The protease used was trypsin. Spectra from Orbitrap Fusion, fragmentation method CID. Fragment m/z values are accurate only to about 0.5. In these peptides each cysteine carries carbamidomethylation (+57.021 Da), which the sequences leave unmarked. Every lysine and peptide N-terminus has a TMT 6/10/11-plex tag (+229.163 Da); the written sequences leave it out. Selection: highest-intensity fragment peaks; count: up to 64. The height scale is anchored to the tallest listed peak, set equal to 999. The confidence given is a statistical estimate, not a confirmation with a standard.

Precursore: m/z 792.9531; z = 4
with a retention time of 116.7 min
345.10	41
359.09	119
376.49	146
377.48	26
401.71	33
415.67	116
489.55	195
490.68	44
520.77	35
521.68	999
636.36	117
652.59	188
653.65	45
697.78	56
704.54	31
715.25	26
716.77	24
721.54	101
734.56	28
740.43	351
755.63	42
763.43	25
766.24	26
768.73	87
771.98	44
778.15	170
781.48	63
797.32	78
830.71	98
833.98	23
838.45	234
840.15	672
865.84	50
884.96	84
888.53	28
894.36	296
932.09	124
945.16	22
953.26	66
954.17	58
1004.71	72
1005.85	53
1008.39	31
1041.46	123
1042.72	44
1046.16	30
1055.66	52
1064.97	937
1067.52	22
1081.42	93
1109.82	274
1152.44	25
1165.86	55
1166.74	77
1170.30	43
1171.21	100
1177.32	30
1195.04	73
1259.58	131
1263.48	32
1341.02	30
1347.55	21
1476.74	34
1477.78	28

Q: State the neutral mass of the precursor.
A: 3167.783 Da, the result of (m/z minus 1.00728) times 4.

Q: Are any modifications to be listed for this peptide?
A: No reportable modification.

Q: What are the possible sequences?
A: KELPDPSQRPLGEPSAGLGEYLK
ID confidence: 99%

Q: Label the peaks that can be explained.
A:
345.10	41 n/a
359.09	119 b_2(2+)
376.49	146 y_1
377.48	26 y_1 13C
401.71	33 n/a
415.67	116 b_3(2+)
489.55	195 y_2
490.68	44 y_2 13C
520.77	35 n/a
521.68	999 b_5(2+)
636.36	117 b_13(3+)
652.59	188 y_3
653.65	45 y_3 13C
697.78	56 n/a
704.54	31 n/a
715.25	26 n/a
716.77	24 n/a
721.54	101 b_16(3+)
734.56	28 n/a
740.43	351 b_17(3+)
755.63	42 b_9(2+)
763.43	25 n/a
766.24	26 n/a
768.73	87 n/a
771.98	44 n/a
778.15	170 b_18(3+)
781.48	63 y_4
797.32	78 n/a
830.71	98 y_14(2+)
833.98	23 n/a
838.45	234 y_5
840.15	672 b_20(3+)
865.84	50 n/a
884.96	84 n/a
888.53	28 n/a
894.36	296 b_21(3+)
932.09	124 b_22(3+)
945.16	22 n/a
953.26	66 n/a
954.17	58 n/a
1004.71	72 n/a
1005.85	53 n/a
1008.39	31 n/a
1041.46	123 n/a
1042.72	44 n/a
1046.16	30 n/a
1055.66	52 n/a
1064.97	937 y_18(2+)
1067.52	22 n/a
1081.42	93 b_16(2+)
1109.82	274 b_17(2+)
1152.44	25 n/a
1165.86	55 n/a
1166.74	77 y_9
1170.30	43 n/a
1171.21	100 n/a
1177.32	30 n/a
1195.04	73 b_19(2+)
1259.58	131 b_20(2+)
1263.48	32 n/a
1341.02	30 b_21(2+)
1347.55	21 n/a
1476.74	34 n/a
1477.78	28 n/a

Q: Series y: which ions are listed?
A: y1, y2, y3, y4, y5, y9, y14 and y18.

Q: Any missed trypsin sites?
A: 1, C-terminal to K1.